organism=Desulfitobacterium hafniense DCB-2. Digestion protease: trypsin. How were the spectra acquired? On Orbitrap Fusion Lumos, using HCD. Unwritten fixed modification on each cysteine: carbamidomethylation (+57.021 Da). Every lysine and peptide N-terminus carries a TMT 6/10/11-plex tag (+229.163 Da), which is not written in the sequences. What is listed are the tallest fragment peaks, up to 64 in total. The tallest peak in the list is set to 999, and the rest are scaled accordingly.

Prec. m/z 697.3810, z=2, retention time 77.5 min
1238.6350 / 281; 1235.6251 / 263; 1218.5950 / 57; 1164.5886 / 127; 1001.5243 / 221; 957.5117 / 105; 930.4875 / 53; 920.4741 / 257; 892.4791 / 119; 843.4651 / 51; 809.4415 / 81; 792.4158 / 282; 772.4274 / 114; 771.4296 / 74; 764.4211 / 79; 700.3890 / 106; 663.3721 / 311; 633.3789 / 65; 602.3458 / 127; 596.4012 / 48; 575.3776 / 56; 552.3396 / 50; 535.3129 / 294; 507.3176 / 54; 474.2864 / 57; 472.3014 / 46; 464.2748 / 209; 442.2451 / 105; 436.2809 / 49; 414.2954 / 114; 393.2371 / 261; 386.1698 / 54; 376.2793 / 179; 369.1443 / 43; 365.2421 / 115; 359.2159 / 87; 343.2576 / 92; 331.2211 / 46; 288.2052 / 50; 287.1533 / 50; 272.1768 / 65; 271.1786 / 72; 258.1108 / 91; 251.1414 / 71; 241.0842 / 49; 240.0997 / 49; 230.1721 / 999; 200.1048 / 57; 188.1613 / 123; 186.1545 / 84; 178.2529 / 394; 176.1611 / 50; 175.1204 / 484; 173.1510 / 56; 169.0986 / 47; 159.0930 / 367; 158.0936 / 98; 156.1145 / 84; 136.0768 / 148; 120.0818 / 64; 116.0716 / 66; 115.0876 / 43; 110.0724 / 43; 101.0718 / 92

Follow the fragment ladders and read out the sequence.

In neutral form, the 2+ precursor at m/z 697.3810 has a mass of 1392.747 Da.

Reading from the C-terminal end, the y series starts at water plus a proton (19.018):
y1 175.1204: +156.1026 = R
y2 288.2052: +113.0848 = L/I
y3 474.2864: +186.0812 = W
y4 602.3458: +128.0594 = Q
y ion 930.4875: +328.1417 = a gap (residues unknown)
y ion 1001.5243: +71.0368 = A
Taking the last y ion from MH+ leaves 392.23 = Y with the terminal +229.16

b fragments, read from the N-terminus, starting with one proton (1.007):
b1 393.2371: +392.2298 = Y with the terminal +229.16
b2 464.2748: +71.0377 = A
b3 535.3129: +71.0381 = A
b4 663.3721: +128.0592 = Q
b5 792.4158: +129.0437 = E
b6 920.4741: +128.0583 = Q
Subtracting water and the last b ion from MH+: 455.27 = a gap (residues unknown)

This spectrum was matched to YAAQEQWLR, which has a computed mass of 1392.735 Da. Caveat: nothing in these steps tells L from I.

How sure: 99%
Annotation: y1 (175.1204), y2 (288.2052), y3 (474.2864), y4 (602.3458), y7 (930.4875), y8 (1001.5243), b1 (393.2371), b2 (464.2748), b3 (535.3129), b4 (663.3721), b5 (792.4158), b6 (920.4741), y1-NH3 (158.0936), y2-NH3 (271.1786), a1 (365.2421), a2 (436.2809), a3 (507.3176), a5 (764.4211), a6 (892.4791), internal AQ (200.1048), internal QE-H2O (240.0997), internal QE (258.1108), internal QEQ (386.1698), imm Q (101.0718), imm Y (136.0768), imm W (159.0930), cleaved tag (230.1721)